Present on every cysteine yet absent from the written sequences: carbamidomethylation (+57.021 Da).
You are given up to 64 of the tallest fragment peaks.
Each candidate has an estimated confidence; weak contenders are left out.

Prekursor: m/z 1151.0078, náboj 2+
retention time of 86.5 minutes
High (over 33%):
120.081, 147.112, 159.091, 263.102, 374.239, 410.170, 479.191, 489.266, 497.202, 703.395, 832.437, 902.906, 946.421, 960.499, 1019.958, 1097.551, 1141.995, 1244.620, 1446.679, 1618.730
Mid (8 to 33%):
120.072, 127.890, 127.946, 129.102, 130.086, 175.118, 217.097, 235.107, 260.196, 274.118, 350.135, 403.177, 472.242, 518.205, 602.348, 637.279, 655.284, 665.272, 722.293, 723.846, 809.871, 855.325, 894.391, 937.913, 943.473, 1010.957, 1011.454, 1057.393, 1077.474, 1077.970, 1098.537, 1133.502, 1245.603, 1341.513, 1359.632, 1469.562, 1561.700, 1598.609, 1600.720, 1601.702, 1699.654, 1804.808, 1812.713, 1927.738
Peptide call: FDFSWGDSDFHQETLDNLK, near certain, 99%
Chemical formula: C104H141N25O35
Theoretical neutral mass: 2300.0022 Da
Error: -0.5 ppm
Share of listed intensity explained: 88%
Bond coverage: 17 of 18
Order not fixed by the main ion series: S8-D9
Explained peaks:
* 147.112 = y1
* 260.196 = y2
* 374.239 = y3
* 489.266 = y4
* 602.348 = y5
* 703.395 = y6
* 832.437 = y7
* 960.499 = y8
* 1097.551 = y9
* 1244.620 = y10
* 1446.679 = y12
* 723.846 = y12²⁺
* 1561.700 = y13
* 1618.730 = y14
* 809.871 = y14²⁺
* 1804.808 = y15
* 902.906 = y15²⁺
* 946.421 = y16²⁺
* 1019.958 = y17²⁺
* 1077.474 = y18²⁺
* 263.102 = b2
* 410.170 = b3
* 497.202 = b4
* 855.325 = b7
* 1057.393 = b9
* 1341.513 = b11
* 1469.562 = b12
* 1598.609 = b13
* 1699.654 = b14
* 129.102 = y1-H2O
* 130.086 = y1-NH3
* 472.242 = y4-NH3
* 943.473 = y8-NH3
* 1600.720 = y14-H2O
* 1601.702 = y14-NH3
* 894.391 = y15-NH3²⁺
* 937.913 = y16-NH3²⁺
* 1010.957 = y17-H2O²⁺
* 1011.454 = y17-NH3²⁺
* 479.191 = b4-H2O
* 665.272 = b5-H2O
* 722.293 = b6-H2O
* 235.107 = a2
* 1141.995 = parent-H2O²⁺
* 274.118 = int(SW)
* 350.135 = int(DFS)
* 120.081 = imm. F
* 159.091 = imm. W
* 1077.970 = y18²⁺ isotope

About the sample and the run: Source organism: Marchantia polymorpha. Digestion protease: trypsin. Data were collected with HCD fragmentation on Q Exactive Plus.